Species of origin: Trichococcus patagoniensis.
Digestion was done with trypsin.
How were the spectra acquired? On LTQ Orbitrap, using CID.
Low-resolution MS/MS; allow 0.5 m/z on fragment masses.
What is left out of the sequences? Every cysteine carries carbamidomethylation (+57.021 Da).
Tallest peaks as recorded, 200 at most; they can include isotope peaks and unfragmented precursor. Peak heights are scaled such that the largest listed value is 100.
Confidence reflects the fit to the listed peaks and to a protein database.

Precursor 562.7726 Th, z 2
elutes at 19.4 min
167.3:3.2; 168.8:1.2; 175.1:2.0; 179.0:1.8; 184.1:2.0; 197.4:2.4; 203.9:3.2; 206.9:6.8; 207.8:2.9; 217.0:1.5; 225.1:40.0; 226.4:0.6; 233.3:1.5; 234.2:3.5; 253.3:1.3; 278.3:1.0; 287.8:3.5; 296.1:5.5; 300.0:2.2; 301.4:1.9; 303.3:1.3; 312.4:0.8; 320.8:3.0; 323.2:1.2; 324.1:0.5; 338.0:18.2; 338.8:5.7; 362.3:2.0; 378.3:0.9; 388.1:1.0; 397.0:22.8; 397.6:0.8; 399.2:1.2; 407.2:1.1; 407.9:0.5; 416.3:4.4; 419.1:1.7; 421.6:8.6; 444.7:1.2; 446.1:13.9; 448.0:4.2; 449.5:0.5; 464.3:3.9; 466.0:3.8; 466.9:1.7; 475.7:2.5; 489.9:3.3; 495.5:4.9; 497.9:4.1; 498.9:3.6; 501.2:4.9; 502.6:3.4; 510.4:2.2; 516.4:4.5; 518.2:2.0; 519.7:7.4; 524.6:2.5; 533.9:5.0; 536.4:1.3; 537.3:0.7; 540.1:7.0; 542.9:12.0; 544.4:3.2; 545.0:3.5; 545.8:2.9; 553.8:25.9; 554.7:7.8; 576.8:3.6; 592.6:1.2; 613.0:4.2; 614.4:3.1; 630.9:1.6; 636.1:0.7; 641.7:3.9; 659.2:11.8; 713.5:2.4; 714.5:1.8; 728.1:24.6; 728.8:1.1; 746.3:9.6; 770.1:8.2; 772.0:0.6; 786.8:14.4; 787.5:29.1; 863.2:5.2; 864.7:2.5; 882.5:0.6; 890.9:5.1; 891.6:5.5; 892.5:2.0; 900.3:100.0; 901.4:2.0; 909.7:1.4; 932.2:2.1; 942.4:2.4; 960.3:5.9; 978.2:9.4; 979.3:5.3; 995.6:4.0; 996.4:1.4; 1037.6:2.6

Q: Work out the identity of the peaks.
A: 206.9 = b2-H2O | 225.1 = b2 | 338.0 = b3 | 397.0 = y3 | 446.1 = b7^2 | 466.0 = b4 | 553.8 = prec-H2O^2 | 659.2 = y5 | 728.1 = b6 | 770.1 = y6-NH3 | 787.5 = y6 | 900.3 = y7 | 901.4 = y7 iso1 | 960.3 = b8-H2O | 978.2 = b8 | 979.3 = b8 iso1

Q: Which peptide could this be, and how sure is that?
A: SHIQFDYSK [99%]

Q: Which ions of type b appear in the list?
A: b2, b3, b4, b6, b7 and b8.